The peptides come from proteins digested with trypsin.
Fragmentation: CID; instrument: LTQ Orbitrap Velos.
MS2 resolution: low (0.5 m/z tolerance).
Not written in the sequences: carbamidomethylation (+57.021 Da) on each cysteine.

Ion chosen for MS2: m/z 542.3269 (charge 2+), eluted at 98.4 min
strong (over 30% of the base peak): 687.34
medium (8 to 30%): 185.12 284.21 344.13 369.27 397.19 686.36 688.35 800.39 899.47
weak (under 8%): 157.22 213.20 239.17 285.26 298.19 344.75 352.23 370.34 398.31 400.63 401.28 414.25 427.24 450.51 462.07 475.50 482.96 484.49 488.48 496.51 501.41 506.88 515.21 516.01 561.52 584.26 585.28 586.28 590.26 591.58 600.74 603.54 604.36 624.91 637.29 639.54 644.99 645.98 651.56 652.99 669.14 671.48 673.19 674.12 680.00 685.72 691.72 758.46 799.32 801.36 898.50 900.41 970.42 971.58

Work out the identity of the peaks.
mz,ion
298.19,y(2) +LR[+10.0083]
427.24,y(3) +E
590.26,y(4) +Y
687.34,y(5) +P
344.13,y(5)++
800.39,y(6) +L
284.21,b(3) +LAV
397.19,b(4) +L
369.27,a(4)
185.12,y(1) or b(2)
899.47,y(7) or b(8)
398.31,b(4) M+1
688.35,y(5) M+1
801.36,y(6) M+1

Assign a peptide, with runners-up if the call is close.
LAVLPYELR[+10.0083] (high, 99%)

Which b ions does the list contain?
b3 and b4.